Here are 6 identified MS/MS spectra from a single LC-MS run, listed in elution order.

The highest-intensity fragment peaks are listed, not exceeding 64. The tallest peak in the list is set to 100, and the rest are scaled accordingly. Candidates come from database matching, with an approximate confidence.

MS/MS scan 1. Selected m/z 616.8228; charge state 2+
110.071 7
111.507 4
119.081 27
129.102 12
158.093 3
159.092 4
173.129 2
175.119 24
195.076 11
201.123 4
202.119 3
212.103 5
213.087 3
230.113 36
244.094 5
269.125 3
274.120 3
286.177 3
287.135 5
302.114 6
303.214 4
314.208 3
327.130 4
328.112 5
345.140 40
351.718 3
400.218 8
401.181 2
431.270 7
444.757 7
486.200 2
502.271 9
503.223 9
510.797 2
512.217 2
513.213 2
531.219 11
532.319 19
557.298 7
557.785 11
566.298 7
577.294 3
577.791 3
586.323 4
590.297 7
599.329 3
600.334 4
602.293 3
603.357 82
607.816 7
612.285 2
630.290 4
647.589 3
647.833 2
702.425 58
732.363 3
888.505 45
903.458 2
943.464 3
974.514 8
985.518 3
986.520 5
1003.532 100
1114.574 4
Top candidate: TQDWVATQKR
Conf.: confident
Mods: none; Chemical formula: C53H85N17O17; Protein: Ribosomal L11 methyltransferase (Amuc_1619, B2ULZ5)
Fragment annotation: 158.093 y(1)-NH3, 159.092 imm W, 175.119 y(1), 202.119 a(2), 212.103 b(2)-H2O, 213.087 b(2)-NH3, 230.113 b(2), 244.094 QD internal, 274.120 DW-CO internal, 302.114 DW internal, 303.214 y(2), 327.130 b(3)-H2O, 328.112 b(3)-NH3, 345.140 b(3), 351.718 y(6)++, 400.218 VATQ internal, 401.181 DWV internal, 431.270 y(3), 444.757 y(7)++, 502.271 y(8)++, 503.223 a(4), 513.213 b(4)-H2O, 531.219 b(4), 532.319 y(4), 557.298 y(9)-H2O++, 557.785 y(9)-NH3++, 566.298 y(9)++, 602.293 a(5), 603.357 y(5), 607.816 p-H2O++, 630.290 b(5), 702.425 y(6), 888.505 y(7), 985.518 y(8)-H2O, 1003.532 y(8)

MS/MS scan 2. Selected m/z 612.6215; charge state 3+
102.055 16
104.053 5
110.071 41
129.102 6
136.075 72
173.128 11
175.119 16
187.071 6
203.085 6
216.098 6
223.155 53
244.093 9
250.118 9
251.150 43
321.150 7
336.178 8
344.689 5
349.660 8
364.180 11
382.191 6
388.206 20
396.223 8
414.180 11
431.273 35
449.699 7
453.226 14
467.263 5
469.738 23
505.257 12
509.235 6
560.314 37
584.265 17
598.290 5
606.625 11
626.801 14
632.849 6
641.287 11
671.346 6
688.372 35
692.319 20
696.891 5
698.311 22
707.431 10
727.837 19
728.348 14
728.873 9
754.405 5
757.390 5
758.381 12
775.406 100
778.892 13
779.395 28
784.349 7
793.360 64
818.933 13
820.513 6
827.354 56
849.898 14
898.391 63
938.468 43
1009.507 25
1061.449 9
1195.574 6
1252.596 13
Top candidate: HIMAMGGEAYSQEGAKR
Conf.: confident
Mods: none; Chemical formula: C76H122N24O25S2; Protein: NADH dehydrogenase (Quinone) (Amuc_1612, B2ULY8)
Fragment annotation: 102.055 imm E, 104.053 imm M, 110.071 imm H, 136.075 imm Y, 175.119 y(1), 187.071 GE internal, 203.085 MA internal, 216.098 SQ internal, 223.155 a(2), 244.093 GGE internal, 251.150 b(2), 321.150 b(6)++, 336.178 y(6)-NH3++, 344.689 y(6)++, 349.660 b(7)++, 364.180 b(3)-H2O, 382.191 b(3), 388.206 y(7)++, 414.180 b(8)++, 431.273 y(4), 449.699 b(9)++, 453.226 b(4), 469.738 y(8)++, 505.257 y(9)++, 560.314 y(5), 584.265 b(5), 598.290 y(11)++, 606.625 p-H2O+++, 626.801 y(12)++, 641.287 b(6), 671.346 y(6)-NH3, 688.372 y(6), 692.319 y(13)++, 698.311 b(7), 727.837 y(14)++, 757.390 y(7)-H2O, 758.381 y(7)-NH3, 775.406 y(7), 784.349 y(15)-H2O++, 793.360 y(15)++, 827.354 b(8), 849.898 y(16)++, 898.391 b(9), 938.468 y(8), 1009.507 y(9), 1061.449 b(10), 1195.574 y(11), 1252.596 y(12)

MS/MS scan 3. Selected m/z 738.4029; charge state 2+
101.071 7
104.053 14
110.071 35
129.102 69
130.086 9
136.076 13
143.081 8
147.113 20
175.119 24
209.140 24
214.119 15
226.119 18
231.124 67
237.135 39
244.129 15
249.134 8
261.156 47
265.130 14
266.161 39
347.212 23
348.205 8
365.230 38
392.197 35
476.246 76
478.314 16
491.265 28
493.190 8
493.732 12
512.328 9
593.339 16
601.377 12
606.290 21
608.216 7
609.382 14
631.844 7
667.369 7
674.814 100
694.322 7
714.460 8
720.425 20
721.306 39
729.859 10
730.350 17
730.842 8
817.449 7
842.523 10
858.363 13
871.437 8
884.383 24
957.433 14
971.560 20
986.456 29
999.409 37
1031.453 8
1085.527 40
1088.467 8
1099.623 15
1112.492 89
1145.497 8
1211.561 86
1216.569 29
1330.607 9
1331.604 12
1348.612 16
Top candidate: AAAYQEQINAIRK
Conf.: fairly confident
Mods: none; Chemical formula: C64H106N20O20; Protein: Uncharacterized protein (Amuc_1426, B2UKX5)
Fragment annotation: 101.071 imm Q, 129.102 y(1)-H2O, 130.086 y(1)-NH3, 136.076 imm Y, 143.081 b(2), 147.113 y(1), 214.119 b(3), 601.377 y(5), 631.844 y(10)++, 667.369 y(11)++, 714.460 y(6), 842.523 y(7), 971.560 y(8), 1099.623 y(9)
Likely co-fragmented peptide: KHVLDYDDVMNK/2 at m/z 738.86, with 261.156 y(2), 266.161 b(2), 365.230 b(3), 392.197 y(3), 478.314 b(4), 491.265 y(4), 593.339 b(5), 606.290 y(5), 884.383 y(7), 986.456 b(8), 999.409 y(8), 1085.527 b(9), 1112.492 y(9), 1211.561 y(10), 1216.569 b(10), 1330.607 b(11), 1348.612 y(11)

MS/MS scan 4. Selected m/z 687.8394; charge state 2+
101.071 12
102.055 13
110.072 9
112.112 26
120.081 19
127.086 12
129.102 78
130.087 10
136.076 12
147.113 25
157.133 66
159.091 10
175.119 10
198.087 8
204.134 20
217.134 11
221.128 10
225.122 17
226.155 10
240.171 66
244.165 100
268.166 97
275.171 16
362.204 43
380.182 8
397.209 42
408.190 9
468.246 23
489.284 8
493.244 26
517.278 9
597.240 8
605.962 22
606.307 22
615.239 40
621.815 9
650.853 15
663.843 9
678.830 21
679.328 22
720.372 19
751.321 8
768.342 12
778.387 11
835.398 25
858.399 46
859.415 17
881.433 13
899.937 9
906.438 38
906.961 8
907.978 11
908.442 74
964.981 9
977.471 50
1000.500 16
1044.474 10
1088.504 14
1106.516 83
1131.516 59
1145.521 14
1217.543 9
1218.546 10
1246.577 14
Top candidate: KTTWPWESDPK
Conf.: confident
Mods: none; Chemical formula: C64H91N15O19; Protein: Preprotein translocase, SecE subunit (Amuc_1047, B2UQY8)
Fragment annotation: 102.055 imm E, 129.102 y(1)-H2O, 130.087 y(1)-NH3, 147.113 y(1), 159.091 imm W, 226.155 y(2)-H2O, 244.165 y(2), 489.284 a(4), 517.278 b(4), 615.239 PWESD internal, 678.830 p-H2O++, 679.328 p-NH3++, 858.399 y(7), 1044.474 y(8), 1131.516 b(9), 1145.521 y(9), 1246.577 y(10)

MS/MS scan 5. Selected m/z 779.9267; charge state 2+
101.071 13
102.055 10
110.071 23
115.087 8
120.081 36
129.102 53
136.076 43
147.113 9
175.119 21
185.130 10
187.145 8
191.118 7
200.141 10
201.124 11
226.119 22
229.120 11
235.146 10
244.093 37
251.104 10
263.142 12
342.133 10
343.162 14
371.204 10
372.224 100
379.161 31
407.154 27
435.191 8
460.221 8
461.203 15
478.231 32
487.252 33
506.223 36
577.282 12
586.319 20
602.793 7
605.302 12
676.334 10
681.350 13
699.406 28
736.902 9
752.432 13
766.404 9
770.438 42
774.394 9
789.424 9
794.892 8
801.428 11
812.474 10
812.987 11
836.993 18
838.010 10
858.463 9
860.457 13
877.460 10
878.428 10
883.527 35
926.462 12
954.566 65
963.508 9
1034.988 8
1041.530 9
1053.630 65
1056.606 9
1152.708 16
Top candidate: AGDYVVALAIVDPQK
Conf.: confident
Mods: none; Chemical formula: C71H115N17O22; Protein: DNA topoisomerase (ATP-hydrolyzing) (Amuc_1286, B2URM6)
Fragment annotation: 101.071 a(2), 129.102 y(1)-H2O, 136.076 imm Y, 147.113 y(1), 185.130 AL internal, 226.119 PQ internal, 235.146 YV-CO internal, 244.093 b(3), 263.142 YV internal, 372.224 y(3), 379.161 a(4), 407.154 b(4), 435.191 GDYV internal, 478.231 a(5), 487.252 y(4), 506.223 b(5), 586.319 y(5), 605.302 b(6), 676.334 b(7), 699.406 y(6), 752.432 y(7)-H2O, 770.438 y(7), 789.424 b(8), 860.457 b(9), 883.527 y(8), 954.566 y(9), 1053.630 y(10), 1152.708 y(11)

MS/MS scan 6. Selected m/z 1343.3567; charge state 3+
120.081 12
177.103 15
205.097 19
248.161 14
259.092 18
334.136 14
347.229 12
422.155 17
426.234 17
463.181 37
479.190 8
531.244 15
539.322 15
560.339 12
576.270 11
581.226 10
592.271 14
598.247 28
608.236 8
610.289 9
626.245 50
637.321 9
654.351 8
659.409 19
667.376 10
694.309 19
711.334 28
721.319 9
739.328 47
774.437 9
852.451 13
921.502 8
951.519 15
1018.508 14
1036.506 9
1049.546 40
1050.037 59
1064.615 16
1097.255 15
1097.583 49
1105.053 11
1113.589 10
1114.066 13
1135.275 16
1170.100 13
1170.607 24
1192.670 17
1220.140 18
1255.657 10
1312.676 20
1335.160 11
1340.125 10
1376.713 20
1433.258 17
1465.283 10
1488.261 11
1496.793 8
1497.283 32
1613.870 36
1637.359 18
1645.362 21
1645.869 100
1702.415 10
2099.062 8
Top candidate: GFEEYLPTVQLQNAVLQPFQVTNTM(ox)NKFDVNVVTK
Conf.: fairly confident
Mods: oxidation on M25; Chemical formula: C182H283N45O56S; Protein: Small ribosomal subunit protein uS9 (rpsI, B2URH5)
Fragment annotation: 120.081 imm F, 177.103 a(2), 205.097 b(2), 248.161 y(2), 334.136 b(3), 347.229 y(3), 422.155 EEY internal, 426.234 PTVQ internal, 463.181 b(4), 539.322 PTVQL internal, 560.339 y(5), 598.247 a(5), 608.236 b(5)-H2O, 626.245 b(5), 659.409 y(6), 667.376 PTVQLQ internal, 711.334 a(6), 721.319 b(6)-H2O, 739.328 b(6), 774.437 y(7), 921.502 y(8), 1036.506 b(9), 1049.546 y(18)++, 1105.053 y(19)-NH3++, 1170.100 y(20)++, 1170.607 y(20)++ 13C, 1488.261 y(26)-NH3++, 1496.793 y(26)++, 1645.362 y(29)++

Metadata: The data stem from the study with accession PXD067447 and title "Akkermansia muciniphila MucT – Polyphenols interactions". Species: Akkermansia muciniphila ATCC BAA-835. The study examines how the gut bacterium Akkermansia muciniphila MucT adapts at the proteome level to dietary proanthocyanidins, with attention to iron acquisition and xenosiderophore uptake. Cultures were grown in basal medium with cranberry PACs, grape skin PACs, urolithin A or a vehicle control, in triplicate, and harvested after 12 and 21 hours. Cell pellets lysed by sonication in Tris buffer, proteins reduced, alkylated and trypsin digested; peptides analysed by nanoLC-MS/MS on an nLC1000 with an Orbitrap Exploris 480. Sample conditions: strain: MucT (ATCC BAA-835); material: cells; medium: basal medium; treatment: vehicle control; time: 12 h. Peptides were produced with trypsin as the protease. Instrument: Orbitrap Exploris 480; fragmentation: HCD.